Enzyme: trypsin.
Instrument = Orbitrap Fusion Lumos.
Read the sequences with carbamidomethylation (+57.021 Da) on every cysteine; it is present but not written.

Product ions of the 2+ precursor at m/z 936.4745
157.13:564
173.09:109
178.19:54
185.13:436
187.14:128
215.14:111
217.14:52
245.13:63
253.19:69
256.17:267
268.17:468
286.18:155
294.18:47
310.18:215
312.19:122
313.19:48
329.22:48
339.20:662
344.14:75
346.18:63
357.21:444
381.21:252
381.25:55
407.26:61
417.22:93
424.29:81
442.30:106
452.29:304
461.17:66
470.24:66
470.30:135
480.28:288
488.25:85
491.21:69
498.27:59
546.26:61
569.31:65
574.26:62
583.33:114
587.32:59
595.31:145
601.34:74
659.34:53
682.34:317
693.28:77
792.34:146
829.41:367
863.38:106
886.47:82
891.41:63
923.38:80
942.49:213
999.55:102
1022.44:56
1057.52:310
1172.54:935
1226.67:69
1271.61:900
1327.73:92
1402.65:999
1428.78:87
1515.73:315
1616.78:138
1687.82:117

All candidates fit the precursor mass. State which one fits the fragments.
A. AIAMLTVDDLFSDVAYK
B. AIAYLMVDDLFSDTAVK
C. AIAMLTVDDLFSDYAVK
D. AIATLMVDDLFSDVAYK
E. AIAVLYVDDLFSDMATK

Answer: D
Count of matched b and y ions: 15 for A, 4 for B, 13 for C, 19 for D and 4 for E.

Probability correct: 99%
Ion assignments: a2 157.13, internal AT 173.09, b2 185.13, internal TL-CO 187.14, internal TL 215.14, internal LM-CO 217.14, internal LM 245.13, b3 256.17, internal IAT-H2O 268.17, internal IAT 286.18, y2 310.18, a4 329.22, b4-H2O 339.20, internal DDL 344.14, b4 357.21, y3 381.21, internal ATLM 417.22, a5 442.30, b5-H2O 452.29, internal MVDD 461.17, b5 470.30, y4 480.28, internal DDLF 491.21, b6-H2O 583.33, y5 595.31, b6 601.34, y6 682.34, y7 829.41, y8 942.49, y9 1057.52, y10 1172.54, y11 1271.61, y12 1402.65, y13 1515.73, y14 1616.78, y15 1687.82
Probable co-eluting peptide: FSPLTTNLINLLAENGR [z=2] - y3 346.18, y5 546.26, y8 886.47, y9 999.55, y12 1327.73, y13 1428.78